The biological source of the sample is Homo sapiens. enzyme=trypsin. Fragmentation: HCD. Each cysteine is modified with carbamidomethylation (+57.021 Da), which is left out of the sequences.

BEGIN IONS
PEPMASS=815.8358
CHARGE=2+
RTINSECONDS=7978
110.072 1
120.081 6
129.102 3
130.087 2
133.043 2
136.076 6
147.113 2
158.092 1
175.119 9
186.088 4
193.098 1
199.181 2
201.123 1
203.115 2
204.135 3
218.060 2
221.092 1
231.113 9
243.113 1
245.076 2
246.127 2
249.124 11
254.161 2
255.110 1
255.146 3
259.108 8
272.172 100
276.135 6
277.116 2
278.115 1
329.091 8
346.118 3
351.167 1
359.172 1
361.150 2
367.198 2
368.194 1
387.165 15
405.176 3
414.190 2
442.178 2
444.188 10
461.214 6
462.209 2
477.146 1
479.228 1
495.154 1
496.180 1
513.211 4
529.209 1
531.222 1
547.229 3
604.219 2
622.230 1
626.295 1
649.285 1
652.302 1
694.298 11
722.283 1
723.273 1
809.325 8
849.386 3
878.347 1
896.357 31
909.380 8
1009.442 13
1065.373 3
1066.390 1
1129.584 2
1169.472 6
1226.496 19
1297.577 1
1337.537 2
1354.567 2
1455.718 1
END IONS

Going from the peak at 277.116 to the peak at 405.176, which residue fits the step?
The match is glutamine (Q): gap 128.060, residue mass 128.059.

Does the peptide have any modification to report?
No, nothing to report.

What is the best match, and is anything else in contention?
EFQGCISDFCDPR
Assignment confidence: 99%

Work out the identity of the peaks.
ion	m/z
F immonium	120.081
C(cam) immonium	133.043
y1-NH3	158.092
y1	175.119
internal-QG	186.088
internal-IS	201.123
internal-GC	218.060
a2	249.124
y2-H2O	254.161
y2-NH3	255.146
b2-H2O	259.108
y2	272.172
internal-FQ	276.135
b2	277.116
internal-QGC	346.118
b3-H2O	387.165
b3	405.176
b4-H2O	444.188
y4	547.229
b5-H2O	604.219
b5	622.230
y5	694.298
y6	809.325
y7-H2O	878.347
y7	896.357
y8	1009.442
y9	1169.472
y10	1226.496
y11-NH3	1337.537

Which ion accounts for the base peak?
What appears at m/z 272.172 is y2, namely the last 2 residues (PR), charge 1+.